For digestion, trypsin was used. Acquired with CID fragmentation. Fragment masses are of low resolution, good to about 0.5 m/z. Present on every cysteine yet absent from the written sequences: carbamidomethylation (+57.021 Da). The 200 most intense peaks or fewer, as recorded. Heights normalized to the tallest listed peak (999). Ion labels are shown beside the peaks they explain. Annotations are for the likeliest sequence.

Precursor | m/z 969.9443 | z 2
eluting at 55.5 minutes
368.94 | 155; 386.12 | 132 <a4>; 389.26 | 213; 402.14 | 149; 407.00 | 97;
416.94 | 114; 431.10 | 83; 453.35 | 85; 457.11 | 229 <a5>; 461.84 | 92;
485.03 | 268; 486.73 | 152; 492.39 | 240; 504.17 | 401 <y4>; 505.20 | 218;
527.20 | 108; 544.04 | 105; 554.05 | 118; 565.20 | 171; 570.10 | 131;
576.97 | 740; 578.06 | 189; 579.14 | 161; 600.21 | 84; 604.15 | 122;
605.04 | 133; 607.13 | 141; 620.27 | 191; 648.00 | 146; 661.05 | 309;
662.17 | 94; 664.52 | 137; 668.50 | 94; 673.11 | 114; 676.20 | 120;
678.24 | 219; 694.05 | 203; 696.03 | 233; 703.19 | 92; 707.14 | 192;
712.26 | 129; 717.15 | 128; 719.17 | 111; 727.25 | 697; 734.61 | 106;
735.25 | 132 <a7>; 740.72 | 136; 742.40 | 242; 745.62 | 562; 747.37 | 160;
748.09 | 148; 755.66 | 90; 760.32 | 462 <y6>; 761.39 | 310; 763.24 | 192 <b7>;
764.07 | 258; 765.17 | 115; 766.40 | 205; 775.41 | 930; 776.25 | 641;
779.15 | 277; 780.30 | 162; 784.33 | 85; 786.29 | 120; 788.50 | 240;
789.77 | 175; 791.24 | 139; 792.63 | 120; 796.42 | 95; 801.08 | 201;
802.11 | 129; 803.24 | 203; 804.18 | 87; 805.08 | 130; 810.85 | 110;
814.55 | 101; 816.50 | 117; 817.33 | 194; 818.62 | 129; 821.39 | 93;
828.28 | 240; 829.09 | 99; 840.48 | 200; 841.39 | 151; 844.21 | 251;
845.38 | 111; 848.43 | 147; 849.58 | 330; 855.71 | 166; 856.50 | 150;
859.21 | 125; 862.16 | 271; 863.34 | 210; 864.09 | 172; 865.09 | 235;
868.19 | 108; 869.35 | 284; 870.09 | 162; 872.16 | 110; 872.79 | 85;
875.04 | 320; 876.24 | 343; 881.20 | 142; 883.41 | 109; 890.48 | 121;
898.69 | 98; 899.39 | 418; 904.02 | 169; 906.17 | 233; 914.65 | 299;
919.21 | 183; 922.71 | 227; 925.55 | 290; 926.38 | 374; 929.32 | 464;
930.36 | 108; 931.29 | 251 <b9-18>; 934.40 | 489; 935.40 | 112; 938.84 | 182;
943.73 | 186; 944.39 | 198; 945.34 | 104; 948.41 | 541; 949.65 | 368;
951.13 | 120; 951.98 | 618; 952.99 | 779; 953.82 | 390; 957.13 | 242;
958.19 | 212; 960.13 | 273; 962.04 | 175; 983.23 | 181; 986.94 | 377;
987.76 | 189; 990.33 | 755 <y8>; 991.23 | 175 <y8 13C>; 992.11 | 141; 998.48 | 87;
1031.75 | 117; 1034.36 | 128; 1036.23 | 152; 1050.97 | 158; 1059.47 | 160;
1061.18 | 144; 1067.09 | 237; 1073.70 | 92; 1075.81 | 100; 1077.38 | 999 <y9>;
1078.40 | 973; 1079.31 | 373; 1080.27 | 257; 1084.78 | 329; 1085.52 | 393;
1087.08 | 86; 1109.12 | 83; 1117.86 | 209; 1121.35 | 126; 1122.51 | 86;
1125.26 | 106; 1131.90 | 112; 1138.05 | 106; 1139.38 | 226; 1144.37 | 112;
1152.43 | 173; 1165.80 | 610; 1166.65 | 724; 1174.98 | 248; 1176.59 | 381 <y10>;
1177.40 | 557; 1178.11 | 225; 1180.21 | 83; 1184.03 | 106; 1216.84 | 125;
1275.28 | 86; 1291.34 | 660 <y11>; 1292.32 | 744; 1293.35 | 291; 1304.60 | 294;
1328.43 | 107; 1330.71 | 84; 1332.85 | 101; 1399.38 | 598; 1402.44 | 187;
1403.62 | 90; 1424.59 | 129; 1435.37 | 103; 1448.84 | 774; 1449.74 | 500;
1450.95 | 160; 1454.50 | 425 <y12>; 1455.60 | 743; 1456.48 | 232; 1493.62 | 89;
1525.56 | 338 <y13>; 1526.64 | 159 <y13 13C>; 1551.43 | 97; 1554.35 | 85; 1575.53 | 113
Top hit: WGGLAYDVSDDQQDITR - confident
PTMs: none | Chemical formula: C83H123N23O31 | Calculated mass: 1937.8755 Da | Matched intensity: 12% | Precursor neutral mass: 1937.874 Da | Order not fixed by the main ion series: W1-L4, D14-R17